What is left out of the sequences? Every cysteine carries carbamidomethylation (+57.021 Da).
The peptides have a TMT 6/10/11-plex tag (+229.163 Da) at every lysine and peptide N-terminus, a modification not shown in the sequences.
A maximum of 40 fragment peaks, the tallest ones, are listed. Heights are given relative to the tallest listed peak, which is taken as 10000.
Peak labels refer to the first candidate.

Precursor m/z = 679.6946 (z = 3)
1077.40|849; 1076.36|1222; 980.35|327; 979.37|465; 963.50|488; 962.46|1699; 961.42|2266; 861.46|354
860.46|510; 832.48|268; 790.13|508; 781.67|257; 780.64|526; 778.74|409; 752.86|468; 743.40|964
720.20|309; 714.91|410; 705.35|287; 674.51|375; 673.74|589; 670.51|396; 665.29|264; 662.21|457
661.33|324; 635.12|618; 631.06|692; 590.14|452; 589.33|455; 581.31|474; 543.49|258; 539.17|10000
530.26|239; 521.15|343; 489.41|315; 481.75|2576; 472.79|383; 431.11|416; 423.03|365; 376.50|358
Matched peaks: 539.17 -> y10 2+ | 581.31 -> y5 | 589.33 -> y11 2+ | 662.21 -> y6-H2O | 860.46 -> b5 | 861.46 -> b5 M+1 | 961.42 -> b6 | 962.46 -> b6 M+1 | 979.37 -> y9 | 980.35 -> y9 M+1 | 1076.36 -> y10 | 1077.40 -> y10 M+1
Top hit: VTIMWTPPDSVVSGYR - fairly high
Error: +0.8 ppm
Intensity explained: 58%
Cleavages seen: 4 of 15
From protein: Fibronectin (Fn1, P11276)
Precursor neutral mass: 2036.062 Da

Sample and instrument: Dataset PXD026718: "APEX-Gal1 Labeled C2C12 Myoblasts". Sample: Mus musculus. The proteins underwent trypsin digestion. MS/MS on Orbitrap Fusion, fragmentation by CID. The fragment scans are low resolution (about ±0.5 m/z).